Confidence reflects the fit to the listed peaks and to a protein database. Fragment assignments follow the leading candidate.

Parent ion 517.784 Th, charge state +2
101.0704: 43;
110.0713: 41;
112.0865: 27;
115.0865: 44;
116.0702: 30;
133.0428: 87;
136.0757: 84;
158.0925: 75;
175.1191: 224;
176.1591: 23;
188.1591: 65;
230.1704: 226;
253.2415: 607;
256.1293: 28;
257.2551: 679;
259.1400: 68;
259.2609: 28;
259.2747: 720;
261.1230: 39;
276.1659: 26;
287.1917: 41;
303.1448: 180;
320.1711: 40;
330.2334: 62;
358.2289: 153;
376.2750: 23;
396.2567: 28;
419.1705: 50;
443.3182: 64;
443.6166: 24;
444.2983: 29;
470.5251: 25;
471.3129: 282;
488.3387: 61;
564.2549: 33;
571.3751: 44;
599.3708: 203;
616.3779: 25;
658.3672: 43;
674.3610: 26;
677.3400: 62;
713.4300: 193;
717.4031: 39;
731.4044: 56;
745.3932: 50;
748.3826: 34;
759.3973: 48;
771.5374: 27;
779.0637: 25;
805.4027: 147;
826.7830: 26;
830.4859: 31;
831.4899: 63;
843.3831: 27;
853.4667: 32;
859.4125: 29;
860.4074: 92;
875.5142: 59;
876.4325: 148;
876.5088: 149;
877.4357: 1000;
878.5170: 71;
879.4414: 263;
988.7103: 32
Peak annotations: b3 = 471.3129; tag ion = 230.1704; y1 = 175.1191; b4 = 599.3708; b2 = 358.2289; C(cam) immonium = 133.0428; y1-NH3 = 158.0925; y2-NH3 = 259.1400; a3 = 443.3182; a2 = 330.2334; y5 = 677.3400; a5 = 731.4044; y3-NH3 = 419.1705; b5 = 759.3973; a4 = 571.3751; Q immonium = 101.0704; b1 = 287.1917; y6 = 748.3826; y4 = 564.2549; R-NH3 immonium = 112.0865; y2 = 276.1659
Rank 1: (tmt)-GALQC(cam)TR
Probability: 0.99
Mods: a TMT 6/10/11-plex tag on the N-terminus and carbamidomethylation on C5 | Elemental formula: C39[13C]4H76N13[15N]O13S | Monoisotopic mass: 1033.5542 Da | Bond coverage: 6 of 6 | Measured neutral mass: 1033.553 Da

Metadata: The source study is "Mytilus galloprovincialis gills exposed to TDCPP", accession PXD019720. Sample: Mytilus galloprovincialis. Digestion: trypsin. The data come from LTQ Orbitrap Elite.